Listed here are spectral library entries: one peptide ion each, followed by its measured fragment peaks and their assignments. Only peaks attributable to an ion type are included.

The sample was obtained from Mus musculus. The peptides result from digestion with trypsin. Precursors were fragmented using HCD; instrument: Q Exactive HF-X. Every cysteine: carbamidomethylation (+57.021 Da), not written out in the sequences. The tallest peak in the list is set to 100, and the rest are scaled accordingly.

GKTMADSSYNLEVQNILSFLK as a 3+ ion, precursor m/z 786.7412
picco 136.0758: 100 [imm. Y]
picco 834.5096: 95 [y7]
picco 1061.6306: 86 [y9]
picco 129.1024: 85 [y1-H2O]
picco 962.5690: 77 [y8]
picco 494.2988: 73 [y4]
picco 607.3837: 69 [y5]
picco 120.0809: 68 [imm. F]
picco 1055.4500: 46 [b10]
picco 945.5400: 44 [y8-NH3]
picco 147.1133: 44 [y1]
picco 228.1345: 44 [internal NL]
picco 1190.6678: 43 [y10]
picco 260.1971: 38 [y2]
picco 102.0555: 33 [imm. E]
picco 1168.5233: 30 [b11]
picco 104.0536: 29 [imm. M]
picco 186.1239: 27 [b2]
picco 720.4673: 27 [y6]
picco 243.1345: 26 [internal LE]
picco 200.1393: 25 [internal NL-CO]
picco 201.1242: 24 [internal LS]
picco 130.0865: 23 [y1-NH3]
picco 604.2810: 22 [b6]
picco 407.2655: 22 [y3]
picco 101.0713: 22 [imm. Q]
picco 472.7801: 21 [y8-H2O++]
picco 1303.7607: 19 [y11]
picco 1297.5632: 19 [b12]
picco 183.1133: 19 [internal LS-H2O]
picco 215.1400: 19 [internal LE-CO]
picco 778.3520: 18 [b8]
picco 357.1790: 16 [internal NLE]
picco 278.1137: 14 [internal YN]
Confidence: almost certain, 99%

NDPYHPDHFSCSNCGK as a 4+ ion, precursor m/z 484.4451
picco 120.0812: 100 [imm. F]
picco 129.1025: 64 [y1-H2O]
picco 147.1130: 18 [y1]
picco 110.0717: 14 [imm. H]
picco 130.0867: 10 [y1-NH3]
picco 654.7587: 9 [y11++]
picco 569.2302: 8 [y14+++]
picco 136.0763: 8 [imm. Y]
picco 597.2239: 6 [y10-H2O++]
picco 133.0433: 6 [imm. C(cam)]
picco 364.1641: 5 [y3]
picco 812.3097: 5 [y7]
picco 725.2790: 5 [y6]
picco 202.0832: 4 [a2]
picco 723.2902: 4 [y12++]
picco 565.2422: 4 [y5]
Confidence: almost certain, 99%

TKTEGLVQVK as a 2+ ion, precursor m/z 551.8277
picco 129.1026: 100 [y1-H2O]
picco 873.5051: 46 [y8]
picco 230.1503: 29 [b2]
picco 147.1132: 19 [y1]
picco 772.4550: 12 [y7]
picco 130.0869: 12 [y1-NH3]
picco 643.4135: 10 [y6]
picco 501.3080: 8 [y9++]
picco 542.8265: 8 [parent-H2O++]
picco 212.1396: 7 [b2-H2O]
picco 374.2396: 7 [y3]
picco 855.4905: 6 [y8-H2O]
picco 331.1985: 6 [b3]
picco 102.0555: 6 [imm. E]
picco 473.3123: 5 [y4]
picco 246.1818: 5 [y2]
picco 101.0715: 4 [imm. Q]
picco 313.1876: 3 [b3-H2O]
Confidence: almost certain, 99%